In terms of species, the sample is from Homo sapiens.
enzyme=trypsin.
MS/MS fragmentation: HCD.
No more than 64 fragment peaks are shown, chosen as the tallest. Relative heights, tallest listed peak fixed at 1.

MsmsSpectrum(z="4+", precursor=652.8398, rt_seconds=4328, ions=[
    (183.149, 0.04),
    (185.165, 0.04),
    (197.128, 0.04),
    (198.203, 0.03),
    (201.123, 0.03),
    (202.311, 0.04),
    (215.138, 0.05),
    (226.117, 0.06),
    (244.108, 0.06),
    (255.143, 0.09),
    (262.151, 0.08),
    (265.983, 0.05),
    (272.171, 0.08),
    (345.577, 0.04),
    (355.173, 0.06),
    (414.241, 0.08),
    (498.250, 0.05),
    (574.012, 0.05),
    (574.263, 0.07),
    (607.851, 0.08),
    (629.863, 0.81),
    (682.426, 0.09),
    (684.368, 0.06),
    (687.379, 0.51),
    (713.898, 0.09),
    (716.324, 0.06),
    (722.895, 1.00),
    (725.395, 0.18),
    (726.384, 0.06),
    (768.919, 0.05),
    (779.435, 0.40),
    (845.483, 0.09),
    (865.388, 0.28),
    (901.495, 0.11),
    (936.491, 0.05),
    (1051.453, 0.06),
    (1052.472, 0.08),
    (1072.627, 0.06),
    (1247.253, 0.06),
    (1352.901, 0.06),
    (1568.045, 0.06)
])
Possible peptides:
#1 GLDKC[+57.0215]YAGWLADGSLRYPIVTPR, fairly confident, 90%
Matched intensity: 70%
Cleavages seen: 9 of 22
Protein match: Aggrecan core protein (ACAN, P16112)
Taxon: Homo sapiens
Neutral mass: 2607.330 Da
Residues the ladder does not order: G1-C5, Y6-G8, G13-R16, P18-T21, P22-R23
Peak annotations: 201.123 = internal SL; 244.108 = internal GW; 255.143 = y2-NH3; 272.171 = y2; 414.241 = internal GSLR; 574.263 = b5; 629.863 = y11²⁺; 682.426 = y6; 687.379 = y12²⁺; 713.898 = y13-H2O²⁺; 722.895 = y13²⁺; 779.435 = y14²⁺; 845.483 = y7; 865.388 = b8; 1051.453 = b9